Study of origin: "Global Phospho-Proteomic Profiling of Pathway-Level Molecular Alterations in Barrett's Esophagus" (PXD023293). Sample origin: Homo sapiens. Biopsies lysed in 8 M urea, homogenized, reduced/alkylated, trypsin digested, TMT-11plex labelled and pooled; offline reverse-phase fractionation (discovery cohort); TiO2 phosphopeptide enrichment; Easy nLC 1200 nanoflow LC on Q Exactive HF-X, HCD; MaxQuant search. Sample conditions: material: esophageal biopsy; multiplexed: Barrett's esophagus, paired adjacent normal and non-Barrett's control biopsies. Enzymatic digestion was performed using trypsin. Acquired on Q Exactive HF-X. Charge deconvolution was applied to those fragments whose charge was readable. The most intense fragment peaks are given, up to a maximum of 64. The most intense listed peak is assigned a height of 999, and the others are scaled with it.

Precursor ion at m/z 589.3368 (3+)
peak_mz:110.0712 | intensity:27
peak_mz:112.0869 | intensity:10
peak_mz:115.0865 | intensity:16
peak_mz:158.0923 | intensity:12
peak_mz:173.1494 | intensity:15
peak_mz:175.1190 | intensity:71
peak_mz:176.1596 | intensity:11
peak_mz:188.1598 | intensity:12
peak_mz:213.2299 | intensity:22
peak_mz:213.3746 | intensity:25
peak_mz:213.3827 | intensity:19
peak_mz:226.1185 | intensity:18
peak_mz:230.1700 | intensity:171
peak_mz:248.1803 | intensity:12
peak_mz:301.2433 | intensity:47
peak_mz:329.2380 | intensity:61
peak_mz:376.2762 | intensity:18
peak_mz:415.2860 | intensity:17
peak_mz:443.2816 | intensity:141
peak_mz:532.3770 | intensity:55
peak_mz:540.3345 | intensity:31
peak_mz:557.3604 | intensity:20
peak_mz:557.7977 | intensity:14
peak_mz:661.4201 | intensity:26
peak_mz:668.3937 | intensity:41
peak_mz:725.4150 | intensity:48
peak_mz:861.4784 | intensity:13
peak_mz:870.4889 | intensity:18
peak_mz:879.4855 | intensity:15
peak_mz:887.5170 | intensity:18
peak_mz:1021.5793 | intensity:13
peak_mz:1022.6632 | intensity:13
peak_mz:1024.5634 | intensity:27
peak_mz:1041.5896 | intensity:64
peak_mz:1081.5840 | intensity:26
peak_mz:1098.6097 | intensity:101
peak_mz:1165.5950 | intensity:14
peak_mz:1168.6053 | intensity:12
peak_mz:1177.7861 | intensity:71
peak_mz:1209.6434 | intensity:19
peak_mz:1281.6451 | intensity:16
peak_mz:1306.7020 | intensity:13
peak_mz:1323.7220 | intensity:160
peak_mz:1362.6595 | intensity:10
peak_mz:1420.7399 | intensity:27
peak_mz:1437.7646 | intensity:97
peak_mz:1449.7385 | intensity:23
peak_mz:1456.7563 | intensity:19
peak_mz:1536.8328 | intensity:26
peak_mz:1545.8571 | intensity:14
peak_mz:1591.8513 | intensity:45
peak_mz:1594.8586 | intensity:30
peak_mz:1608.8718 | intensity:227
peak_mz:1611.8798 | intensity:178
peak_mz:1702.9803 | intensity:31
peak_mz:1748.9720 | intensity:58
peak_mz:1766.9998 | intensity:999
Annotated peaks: 175.1190 y1 +R; 532.3770 y2 +K[+229.1629]; 661.4201 y3 +E; 887.5170 y5 +PE; 1041.5896 y7 +PG; 1098.6097 y8 +G; 1323.7220 y10 +PQ; 1437.7646 y11 +N; 329.2380 b1 +[+229.1629]-V; 443.2816 b2 +N; 540.3345 b3 +P; 668.3937 b4 +Q; 725.4150 b5 +G; 879.4855 b7 +PG; 158.0923 y1-NH3; 870.4889 y5-NH3; 1024.5634 y7-NH3; 1081.5840 y8-NH3; 1209.6434 y9-NH3; 1306.7020 y10-NH3; 1420.7399 y11-NH3; 861.4784 b7-H2O; 301.2433 a1; 415.2860 a2; 112.0869 R-NH3 immonium; 230.1700 tag ion
Top hit: [+229.1629]-VNPQGPGPEEK[+229.1629]R
Assignment confidence: high
Calculated monoisotopic mass: 1764.9888 Da
Matched intensity: 40%
Bond coverage: 9 of 11
Protein: Glypican-1 (GPC1, P35052)
Residues: 348-359
Residues whose order the peaks leave open: P6-G7, P8-E9